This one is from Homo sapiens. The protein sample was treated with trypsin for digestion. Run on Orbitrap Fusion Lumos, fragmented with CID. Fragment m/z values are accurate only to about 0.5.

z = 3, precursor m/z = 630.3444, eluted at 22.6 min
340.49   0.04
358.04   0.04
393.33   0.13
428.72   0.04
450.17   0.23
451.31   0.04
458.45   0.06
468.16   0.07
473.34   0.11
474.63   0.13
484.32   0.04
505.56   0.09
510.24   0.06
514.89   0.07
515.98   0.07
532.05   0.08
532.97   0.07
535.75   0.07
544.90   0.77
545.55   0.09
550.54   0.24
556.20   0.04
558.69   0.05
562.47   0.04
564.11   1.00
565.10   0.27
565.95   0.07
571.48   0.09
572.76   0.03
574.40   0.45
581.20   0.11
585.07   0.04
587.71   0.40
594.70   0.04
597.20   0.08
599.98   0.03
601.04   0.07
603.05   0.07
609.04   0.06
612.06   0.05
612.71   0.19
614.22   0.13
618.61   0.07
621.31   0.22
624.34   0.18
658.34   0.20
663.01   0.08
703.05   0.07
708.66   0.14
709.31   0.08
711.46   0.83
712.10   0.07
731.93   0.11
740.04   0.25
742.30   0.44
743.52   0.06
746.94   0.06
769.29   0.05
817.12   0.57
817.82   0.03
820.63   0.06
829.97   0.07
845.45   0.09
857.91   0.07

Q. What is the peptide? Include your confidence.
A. AGAGPGGPPQK[+229.1629]PAPSSQR
Match confidence: very high, 99%

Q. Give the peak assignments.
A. b7-H2O 450.17, b7-H2O 13C 451.31, b7 468.16, y11 3+ 474.63, y14 3+ 544.90, y8 2+ 550.54, y15 3+ 564.11, b11 2+ or y5 574.40, y16 3+ 587.71, parent-H2O 3+ 624.34, b13 2+ 658.34, y10 2+ 663.01, y11 2+ 711.46, y12 2+ 740.04, y7 742.30, y14 2+ 817.12, y15 2+ 845.45

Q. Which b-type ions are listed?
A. b7 and b13.

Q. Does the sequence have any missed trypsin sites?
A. The peptide contains none.

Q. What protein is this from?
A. U3 small nucleolar RNA-associated protein 18 homolog (UTP18, Q9Y5J1), residues 31 to 48.

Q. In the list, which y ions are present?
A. y7, y8, y10, y11, y12, y14, y15 and y16.